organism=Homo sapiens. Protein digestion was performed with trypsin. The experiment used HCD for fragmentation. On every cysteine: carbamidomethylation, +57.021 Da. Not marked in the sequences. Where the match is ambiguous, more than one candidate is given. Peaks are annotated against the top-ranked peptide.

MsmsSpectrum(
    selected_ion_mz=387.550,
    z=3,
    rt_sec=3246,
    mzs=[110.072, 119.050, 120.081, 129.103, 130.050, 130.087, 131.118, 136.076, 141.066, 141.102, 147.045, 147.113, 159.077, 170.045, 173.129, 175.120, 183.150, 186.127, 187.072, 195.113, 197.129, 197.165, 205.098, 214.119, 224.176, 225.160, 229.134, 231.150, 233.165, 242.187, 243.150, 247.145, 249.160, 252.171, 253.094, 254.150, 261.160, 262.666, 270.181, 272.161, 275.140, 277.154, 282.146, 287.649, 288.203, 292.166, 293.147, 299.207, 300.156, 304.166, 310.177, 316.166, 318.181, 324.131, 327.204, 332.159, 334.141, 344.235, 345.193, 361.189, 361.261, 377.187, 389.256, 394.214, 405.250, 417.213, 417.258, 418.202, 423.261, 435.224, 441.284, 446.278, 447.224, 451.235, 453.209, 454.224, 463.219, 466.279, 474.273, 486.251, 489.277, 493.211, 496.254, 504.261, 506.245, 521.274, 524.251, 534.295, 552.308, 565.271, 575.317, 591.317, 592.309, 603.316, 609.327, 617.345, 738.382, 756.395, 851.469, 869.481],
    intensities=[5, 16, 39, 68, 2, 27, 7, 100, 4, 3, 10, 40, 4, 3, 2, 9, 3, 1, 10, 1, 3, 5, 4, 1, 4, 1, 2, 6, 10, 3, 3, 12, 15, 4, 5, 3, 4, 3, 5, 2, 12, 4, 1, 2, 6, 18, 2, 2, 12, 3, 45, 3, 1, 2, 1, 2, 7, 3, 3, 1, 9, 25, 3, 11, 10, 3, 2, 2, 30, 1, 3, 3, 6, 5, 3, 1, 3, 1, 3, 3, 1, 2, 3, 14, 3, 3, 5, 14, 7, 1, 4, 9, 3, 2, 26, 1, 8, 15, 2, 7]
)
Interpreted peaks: y1 147.113 | y2 310.177 | y3 423.261 | y5 609.327 | y6 756.395 | y7 869.481 | b2 292.166 | b3 405.250 | b6 738.382 | b7 851.469 | y1-H2O 129.103 | y1-NH3 130.087 | y2-NH3 293.147 | y4-H2O 534.295 | b2-NH3 275.140 | b5-NH3 592.309 | int(GE-CO) 159.077 | int(GE) 187.072 | int(FG) 205.098 | int(LF-CO) 233.165 | int(KL) 242.187 | int(LY-CO) 249.160 | int(LF) 261.160 | int(LY) 277.154 | int(GEL-H2O) 282.146 | int(GEL) 300.156 | int(LFG) 318.181 | int(FGE) 334.141 | int(KLF) 389.256 | int(KLFG) 446.278 | int(LFGE) 447.224 | int(GELY) 463.219 | Imm-F 120.081 | Imm-Y 136.076
Sequence: YKLFGELYK
Confidence in the match: 0.99
Mods: none; Chemical formula: C58H85N11O14; Theoretical neutral mass: 1159.6277 Da; Bond coverage: 6 of 8; Source protein: Calpain-6 (CAPN6, Q9Y6Q1); Residues: 212-220; Protein's organism: Homo sapiens; Precursor neutral mass: 1159.628 Da; Stretches of unproven order: Y1-K2, G5-E6